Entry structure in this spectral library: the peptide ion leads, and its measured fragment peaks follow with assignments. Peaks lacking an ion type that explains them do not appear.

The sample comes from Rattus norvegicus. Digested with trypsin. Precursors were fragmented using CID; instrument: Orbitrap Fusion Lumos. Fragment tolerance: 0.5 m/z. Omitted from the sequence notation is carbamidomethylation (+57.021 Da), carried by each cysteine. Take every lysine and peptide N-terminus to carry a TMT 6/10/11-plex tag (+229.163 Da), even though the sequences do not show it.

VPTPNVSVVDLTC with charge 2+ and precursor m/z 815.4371
  [280.12, 18] [y_2+]
  [329.25, 14] [b_1+]
  [508.21, 15] [y_4+]
  [527.30, 26] [b_3+]
  [607.24, 20] [y_5+]
  [793.37, 45] [y_7+]
  [806.43, 100] [precursor-H2O++]
  [837.49, 29] [b_6+]
  [1023.63, 34] [b_8+]
  [1103.56, 23] [y_10+]
  [1122.71, 47] [b_9+]
  [1237.70, 16] [b_10+]
  [1301.64, 34] [y_12+]
  [1350.84, 49] [b_11+]
Est. probability: 0.99